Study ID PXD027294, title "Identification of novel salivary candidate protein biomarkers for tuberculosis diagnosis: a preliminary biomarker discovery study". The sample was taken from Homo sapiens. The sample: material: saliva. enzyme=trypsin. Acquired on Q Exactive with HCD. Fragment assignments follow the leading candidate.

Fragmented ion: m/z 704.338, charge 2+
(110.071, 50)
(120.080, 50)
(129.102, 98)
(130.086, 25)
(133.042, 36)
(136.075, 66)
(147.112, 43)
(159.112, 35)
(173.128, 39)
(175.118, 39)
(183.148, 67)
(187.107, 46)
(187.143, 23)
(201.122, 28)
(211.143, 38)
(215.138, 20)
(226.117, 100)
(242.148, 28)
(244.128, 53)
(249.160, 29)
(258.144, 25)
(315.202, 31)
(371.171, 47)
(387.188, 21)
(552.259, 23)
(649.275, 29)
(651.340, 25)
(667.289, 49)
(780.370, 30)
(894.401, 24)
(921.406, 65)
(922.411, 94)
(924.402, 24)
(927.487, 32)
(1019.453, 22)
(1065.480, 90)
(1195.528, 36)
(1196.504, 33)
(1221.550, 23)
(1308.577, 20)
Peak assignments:
| m/z | ion |
|---|---|
| 147.112 | y1 |
| 552.259 | y4 |
| 667.289 | y5 |
| 780.370 | y6 |
| 1065.480 | y9 |
| 187.107 | b2 |
| 244.128 | b3 |
| 129.102 | y1-H2O |
| 130.086 | y1-NH3 |
| 258.144 | y2-H2O |
| 387.188 | y3-H2O |
| 649.275 | y5-H2O |
| 226.117 | b3-H2O |
| 159.112 | a2 |
| 120.080 | F immonium |
Matches:
  VSGVGNNIS[Formyl]FEEK - 90%
Mods: formylation on S9; Elemental formula: C60H94N16O23; Theoretical neutral mass: 1406.6678 Da; Explained intensity: 43%; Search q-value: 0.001; Protein match: Alpha-2-macroglobulin-like protein 1 (A2ML1, A8K2U0); Precursor neutral mass: 1406.661 Da; Order taken from the database: V1-S2, G5-N7, F10-E12